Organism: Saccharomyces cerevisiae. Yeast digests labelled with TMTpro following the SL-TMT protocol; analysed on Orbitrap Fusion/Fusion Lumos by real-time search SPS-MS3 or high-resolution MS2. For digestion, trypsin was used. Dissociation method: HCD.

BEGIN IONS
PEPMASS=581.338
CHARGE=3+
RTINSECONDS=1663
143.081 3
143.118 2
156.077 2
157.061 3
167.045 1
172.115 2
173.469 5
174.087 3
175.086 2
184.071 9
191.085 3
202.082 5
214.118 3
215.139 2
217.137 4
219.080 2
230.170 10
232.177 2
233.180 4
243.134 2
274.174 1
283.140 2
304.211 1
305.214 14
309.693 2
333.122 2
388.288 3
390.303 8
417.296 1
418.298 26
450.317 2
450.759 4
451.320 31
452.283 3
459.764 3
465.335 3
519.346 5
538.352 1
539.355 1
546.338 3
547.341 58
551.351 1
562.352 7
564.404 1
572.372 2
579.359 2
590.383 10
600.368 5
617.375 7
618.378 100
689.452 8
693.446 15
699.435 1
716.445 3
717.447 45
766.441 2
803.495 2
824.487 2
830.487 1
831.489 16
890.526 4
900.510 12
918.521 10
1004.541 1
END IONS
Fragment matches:
618.378	b3
547.341	b2
717.447	b4
451.320	y1
418.298	b1
831.489	b5
693.446	y3
305.214	cleaved tag
900.510	b6-H2O
590.383	a3
918.521	b6
184.071	internal NS-H2O
689.452	a4
390.303	a1
562.352	y2-H2O
202.082	internal NS
519.346	a2
600.368	b3-H2O
890.526	a6
214.118	internal VN
174.087	internal NS-CO
191.085	internal SM-CO
215.139	internal IE-CO
824.487	y4
219.080	internal SM
803.495	a5
333.122	internal NSM
243.134	internal IE
699.435	b4-H2O
Match: [+304.2054]-LEAVNSMIEK[+304.2054]
Reliability: 0.99
Molecular formula: C62[13C]14H132N18[15N]2O23S
Protein: 26S proteasome regulatory subunit RPN7 (RPN7, Q06103)
Residues: 191-200
Neutral mass: 1740.992 Da
Stretches of unproven order: I8-E9